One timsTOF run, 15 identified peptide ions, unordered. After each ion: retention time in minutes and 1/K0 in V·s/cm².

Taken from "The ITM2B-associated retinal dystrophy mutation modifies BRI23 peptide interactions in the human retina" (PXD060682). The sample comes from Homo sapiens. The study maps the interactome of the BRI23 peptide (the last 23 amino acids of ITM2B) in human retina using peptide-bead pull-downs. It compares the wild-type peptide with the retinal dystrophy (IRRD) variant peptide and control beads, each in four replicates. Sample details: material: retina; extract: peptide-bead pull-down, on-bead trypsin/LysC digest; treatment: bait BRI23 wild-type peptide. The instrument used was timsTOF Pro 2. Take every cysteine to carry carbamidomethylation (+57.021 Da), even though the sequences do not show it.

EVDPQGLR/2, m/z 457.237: 11.2 min, 1/K0 0.802
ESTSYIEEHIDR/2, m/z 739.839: 17.3 min, 1/K0 1.052
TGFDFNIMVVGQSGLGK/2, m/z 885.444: 41.4 min, 1/K0 1.109
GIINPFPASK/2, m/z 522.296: 27.3 min, 1/K0 0.853
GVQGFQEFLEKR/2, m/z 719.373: 31.5 min, 1/K0 1.041
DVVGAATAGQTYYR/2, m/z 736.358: 19.7 min, 1/K0 1.058
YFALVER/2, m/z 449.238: 24.8 min, 1/K0 0.812
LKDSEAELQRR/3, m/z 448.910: 7.3 min, 1/K0 0.761
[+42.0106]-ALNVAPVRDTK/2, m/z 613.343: 20.0 min, 1/K0 0.965
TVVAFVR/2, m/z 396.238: 20.5 min, 1/K0 0.758
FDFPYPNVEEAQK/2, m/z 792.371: 33.2 min, 1/K0 1.058
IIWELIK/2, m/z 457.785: 36.5 min, 1/K0 0.810
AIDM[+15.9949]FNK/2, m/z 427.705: 18.9 min, 1/K0 0.760
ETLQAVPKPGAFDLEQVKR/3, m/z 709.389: 27.8 min, 1/K0 1.020
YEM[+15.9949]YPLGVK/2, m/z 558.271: 27.3 min, 1/K0 0.905